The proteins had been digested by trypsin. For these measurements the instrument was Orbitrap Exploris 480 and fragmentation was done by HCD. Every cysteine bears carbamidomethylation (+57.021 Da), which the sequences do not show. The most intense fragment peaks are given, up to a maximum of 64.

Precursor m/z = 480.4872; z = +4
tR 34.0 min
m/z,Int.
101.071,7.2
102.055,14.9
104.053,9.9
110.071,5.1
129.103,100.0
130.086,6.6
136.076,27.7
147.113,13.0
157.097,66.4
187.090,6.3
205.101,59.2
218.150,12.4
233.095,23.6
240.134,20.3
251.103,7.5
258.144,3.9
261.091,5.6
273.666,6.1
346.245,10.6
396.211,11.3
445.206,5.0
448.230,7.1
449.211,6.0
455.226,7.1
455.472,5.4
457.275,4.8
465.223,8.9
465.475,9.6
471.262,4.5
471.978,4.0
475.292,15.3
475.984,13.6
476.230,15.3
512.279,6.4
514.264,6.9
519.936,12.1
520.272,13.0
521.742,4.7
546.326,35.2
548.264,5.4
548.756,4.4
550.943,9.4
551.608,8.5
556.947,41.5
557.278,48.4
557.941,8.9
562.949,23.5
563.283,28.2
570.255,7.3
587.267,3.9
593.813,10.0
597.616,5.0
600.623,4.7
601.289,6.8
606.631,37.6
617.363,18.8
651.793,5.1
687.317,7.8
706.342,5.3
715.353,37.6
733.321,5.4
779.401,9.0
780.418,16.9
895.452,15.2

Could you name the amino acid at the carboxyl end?
Lysine (K).

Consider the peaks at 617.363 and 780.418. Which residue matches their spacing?
The gap is 163.055, which matches tyrosine (Y), residue mass 163.063.

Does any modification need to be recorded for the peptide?
No modification to report.

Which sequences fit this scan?
1) TMEKGGEYKDYAAEKAK (prob. 99%)

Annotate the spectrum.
{"y1 +K": 147.113, "y2 +A": 218.150, "y3 +K": 346.245, "y4 +E": 475.292, "y5 +A": 546.326, "y5²⁺": 273.666, "y6 +A": 617.363, "y7 +Y": 780.418, "y8 +D": 895.452, "y8²⁺": 448.230, "y9²⁺ +K": 512.279, "y10²⁺ +Y": 593.813, "y10³⁺": 396.211, "y13²⁺ +GGE": 715.353, "y14²⁺ +K": 779.401, "y14³⁺": 519.936, "y15³⁺ +E": 562.949, "y16³⁺ +M": 606.631, "y16⁴⁺": 455.226, "b2 +TM": 233.095, "b7": 733.321, "b10²⁺ +YKD": 570.255, "b11²⁺ +Y": 651.793, "y1-H2O": 129.103, "y1-NH3": 130.086, "y4-H2O": 457.275, "y13-H2O²⁺": 706.342, "a2": 205.101, "parent-H2O⁴⁺": 475.984, "parent-NH3⁴⁺": 476.230, "int. EK-H2O": 240.134, "int. EK": 258.144, "int. ME": 261.091, "immonium E": 102.055, "immonium M": 104.053, "immonium Y": 136.076, "y16⁴⁺ isotope": 455.472, "y14³⁺ isotope": 520.272, "y15³⁺ isotope": 563.283}